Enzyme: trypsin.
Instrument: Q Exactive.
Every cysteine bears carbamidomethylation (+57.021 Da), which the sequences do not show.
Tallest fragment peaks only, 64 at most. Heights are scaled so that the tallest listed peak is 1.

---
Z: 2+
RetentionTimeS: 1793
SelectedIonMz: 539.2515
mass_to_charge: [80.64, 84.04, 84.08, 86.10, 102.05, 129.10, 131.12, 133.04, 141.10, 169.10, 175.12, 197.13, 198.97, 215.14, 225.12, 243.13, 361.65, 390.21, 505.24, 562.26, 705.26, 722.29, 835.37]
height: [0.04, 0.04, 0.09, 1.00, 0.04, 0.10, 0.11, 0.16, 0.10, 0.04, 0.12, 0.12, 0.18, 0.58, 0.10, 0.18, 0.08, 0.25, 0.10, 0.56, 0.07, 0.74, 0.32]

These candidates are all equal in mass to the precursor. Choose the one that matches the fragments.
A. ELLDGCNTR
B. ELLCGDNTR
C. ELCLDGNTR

The answer is B.

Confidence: confident, 99%
Ion assignments: 84.04 [imm E-18]; 86.10 [imm L/I]; 102.05 [a1]; 133.04 [imm C(cam)]; 175.12 [y1]; 215.14 [a2]; 225.12 [b2-18]; 243.13 [b2]; 361.65 [y6^2]; 390.21 [y3]; 505.24 [y4]; 562.26 [y5]; 705.26 [y6-17]; 722.29 [y6]; 835.37 [y7]